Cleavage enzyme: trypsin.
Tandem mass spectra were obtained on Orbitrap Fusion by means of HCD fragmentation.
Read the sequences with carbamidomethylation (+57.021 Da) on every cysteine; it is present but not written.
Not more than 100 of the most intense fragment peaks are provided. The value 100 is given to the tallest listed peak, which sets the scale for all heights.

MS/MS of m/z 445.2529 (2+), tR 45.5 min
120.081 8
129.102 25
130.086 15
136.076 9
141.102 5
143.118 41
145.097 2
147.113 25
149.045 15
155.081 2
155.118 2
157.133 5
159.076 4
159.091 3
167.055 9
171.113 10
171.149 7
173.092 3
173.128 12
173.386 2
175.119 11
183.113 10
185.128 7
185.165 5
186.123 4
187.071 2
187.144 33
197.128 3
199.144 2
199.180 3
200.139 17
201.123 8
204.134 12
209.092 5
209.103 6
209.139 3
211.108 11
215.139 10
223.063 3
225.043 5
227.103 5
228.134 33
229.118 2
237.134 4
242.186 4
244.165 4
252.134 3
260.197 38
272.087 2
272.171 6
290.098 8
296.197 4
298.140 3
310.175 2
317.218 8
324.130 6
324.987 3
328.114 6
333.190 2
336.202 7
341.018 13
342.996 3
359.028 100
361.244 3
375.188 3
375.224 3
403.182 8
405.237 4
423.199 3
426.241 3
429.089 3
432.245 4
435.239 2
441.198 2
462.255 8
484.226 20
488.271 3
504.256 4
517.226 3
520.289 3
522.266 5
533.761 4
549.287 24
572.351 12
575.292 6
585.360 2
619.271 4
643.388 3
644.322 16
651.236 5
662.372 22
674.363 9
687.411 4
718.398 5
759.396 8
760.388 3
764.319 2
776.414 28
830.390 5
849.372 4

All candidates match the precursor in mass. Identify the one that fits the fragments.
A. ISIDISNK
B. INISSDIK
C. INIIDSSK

Chosen: B (INISSDIK).

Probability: 95%
Peak assignments: 147.113 is y1, 260.197 is y2, 375.224 is y3, 462.255 is y4, 549.287 is y5, 662.372 is y6, 776.414 is y7, 228.134 is b2, 129.102 is y1-H2O, 130.086 is y1-NH3, 242.186 is y2-H2O, 211.108 is b2-NH3, 200.139 is a2, 272.087 is int(SSD-H2O), 290.098 is int(SSD), 403.182 is int(ISSD)